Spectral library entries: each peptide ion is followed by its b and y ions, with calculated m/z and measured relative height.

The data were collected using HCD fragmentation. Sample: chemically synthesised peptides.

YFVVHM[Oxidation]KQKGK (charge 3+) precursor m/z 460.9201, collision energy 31
147.113   1200 = y1
204.134   1300 = y2
311.139   2600 = b2
332.229   600 = y3
368.213   400 = y6^2
410.207   400 = b3
436.742   4299 = y7^2
460.288   500 = y4
486.276   3799 = y8^2
535.811   10000 = y9^2
588.383   700 = y5
589.313   200 = b9^2
609.345   8301 = y10^2
617.824   300 = b10^2
735.418   900 = y6
872.477   800 = y7
971.545   200 = y8

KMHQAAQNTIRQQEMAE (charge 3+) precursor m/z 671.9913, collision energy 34
148.060   10000 = y1
219.098   6201 = y2
260.143   400 = b2
298.652   500 = b5^2
334.171   600 = b6^2
350.138   400 = y3
397.202   1000 = b3
398.200   900 = b7^2
455.222   300 = b8^2
505.745   900 = b9^2
525.260   900 = b4
562.287   300 = b10^2
596.297   600 = b5
667.334   900 = b6
704.367   1300 = b12^2
709.838   300 = y12^2
768.397   3201 = b13^2
795.393   600 = b7
832.918   8198 = b14^2
891.399   600 = y7
898.438   1801 = b15^2
933.957   900 = b16^2
1004.483   400 = y8
1123.568   200 = b10

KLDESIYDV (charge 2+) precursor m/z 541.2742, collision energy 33
118.086   7700 = y1
233.113   10000 = y2
242.186   500 = b2
357.213   1700 = b3
396.177   700 = y3
486.256   1500 = b4
509.261   200 = y4
573.288   3101 = b5
686.372   8999 = b6
849.435   2500 = b7
964.462   5200 = b8

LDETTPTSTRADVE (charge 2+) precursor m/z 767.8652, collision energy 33
148.060   400 = y1
229.118   2700 = b2
247.129   200 = y2
358.161   1200 = b3
459.209   500 = b4
488.241   900 = y9^2
538.765   200 = y10^2
560.256   200 = b5
589.294   200 = y5
690.342   300 = y6
777.374   600 = y7
878.421   600 = y8
975.474   10000 = y9
1076.522   1400 = y10
1177.570   900 = y11
1288.602   300 = b12
1306.612   300 = y12
1421.639   200 = y13

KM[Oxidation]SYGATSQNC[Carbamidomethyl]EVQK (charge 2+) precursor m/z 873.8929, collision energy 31
147.113   2857 = y1
275.171   6669 = y2
276.138   4286 = b2
363.170   1429 = b3
374.240   3334 = y3
503.282   2381 = y4
526.233   1429 = b4
542.740   952 = b10^2
583.254   952 = b5
622.755   952 = b11^2
654.292   1904 = b6
663.313   2857 = y5
687.277   1904 = b12^2
736.811   1429 = b13^2
755.339   2381 = b7
777.356   3809 = y6
800.840   952 = b14^2
809.845   1429 = y14^2
905.415   2381 = y7
970.430   1429 = b9
992.447   5237 = y8
1084.473   952 = b10
1093.494   7143 = y9
1164.531   2381 = y10
1221.553   9046 = y11
1373.546   2381 = b12
1384.616   4286 = y12
1471.648   10000 = y13
1472.615   7143 = b13
1600.673   952 = b14
1618.684   1904 = y14

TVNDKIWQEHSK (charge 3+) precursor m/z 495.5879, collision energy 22
201.123   1200 = b2
407.696   100 = y6^2
500.246   100 = y4
528.285   200 = y8^2
585.799   300 = y9^2
628.305   200 = y5
642.820   10000 = y10^2
692.354   700 = y11^2
814.384   300 = y6
927.468   100 = y7

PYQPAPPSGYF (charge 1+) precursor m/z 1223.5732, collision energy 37
166.086   200 = y1
261.123   2000 = b2
329.150   500 = y2
386.171   200 = y3
389.182   1899 = b3
473.203   200 = y4
486.235   1000 = b4
557.272   100 = b5
570.256   2800 = y5
667.309   10000 = y6
738.346   100 = y7

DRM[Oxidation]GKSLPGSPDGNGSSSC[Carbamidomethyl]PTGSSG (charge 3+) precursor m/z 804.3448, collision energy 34
163.071   7402 = y2
250.103   1500 = y3
272.135   1000 = b2
307.125   900 = y4
402.705   700 = b7^2
408.173   700 = y5
419.171   500 = b3
476.192   400 = b4
505.225   10000 = y6
523.258   2000 = b10^2
604.287   1500 = b5
629.298   2000 = b12^2
657.809   1000 = b13^2
665.256   1000 = y7
691.319   1100 = b6
714.830   1500 = b14^2
743.341   2500 = b15^2
786.857   2100 = b16^2
830.373   800 = b17^2
873.889   1600 = b18^2
953.905   3401 = b19^2
958.477   600 = b9
1045.510   1400 = b10
1257.589   700 = b12

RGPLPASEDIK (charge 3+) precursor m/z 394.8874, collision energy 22
147.113   300 = y1
156.095   500 = b3^2
214.130   1801 = b2
260.197   1899 = y2
261.163   1200 = b5^2
296.153   200 = y5^2
296.682   100 = b6^2
311.183   900 = b3
375.224   200 = y3
380.198   5098 = y7^2
424.267   10000 = b4
504.266   400 = y4
591.298   2900 = y5
662.336   2800 = y6
759.388   2500 = y7

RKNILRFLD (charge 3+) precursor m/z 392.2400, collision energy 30
134.045   4500 = y1
200.127   900 = b3^2
247.129   400 = y2
256.669   1000 = b4^2
285.203   1700 = b2
313.211   300 = b5^2
391.261   10000 = b6^2
399.246   3601 = b3
464.796   6299 = b7^2
512.330   1100 = b4
521.338   3401 = b8^2
550.298   6802 = y4
625.414   300 = b5
663.382   8901 = y5
776.466   2700 = y6
890.509   400 = y7